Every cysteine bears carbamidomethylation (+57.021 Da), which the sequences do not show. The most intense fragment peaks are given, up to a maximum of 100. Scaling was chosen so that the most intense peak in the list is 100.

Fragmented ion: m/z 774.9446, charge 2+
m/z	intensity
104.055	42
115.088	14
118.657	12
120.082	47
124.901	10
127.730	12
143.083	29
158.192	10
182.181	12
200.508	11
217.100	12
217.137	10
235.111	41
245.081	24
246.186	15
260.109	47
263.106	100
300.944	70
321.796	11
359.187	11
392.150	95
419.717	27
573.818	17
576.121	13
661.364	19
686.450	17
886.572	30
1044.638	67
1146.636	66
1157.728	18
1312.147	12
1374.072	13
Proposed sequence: FDELGTSLVDLLVK [0.90]
Molecular formula: C71H117N15O23
Calculated monoisotopic mass: 1547.8447 Da
Observed mass: 1547.875 Da
Residues the ladder does not order: F1-D2, G5-T6, S7-L8, V9-L12, V13-K14
Matched peaks: 263.106 [b2], 392.150 [b3], 1044.638 [y10], 120.082 [F immonium], 235.111 [a2], 886.572 [y8], 245.081 [int(DE)], 1157.728 [y11], 686.450 [y6], 246.186 [y2]

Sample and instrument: Experimental condition: material: bacterial cells; medium: meat simulation medium; time: exponential growth phase. Protease used: trypsin. Which instrument and fragmentation? Q Exactive HF-X and HCD.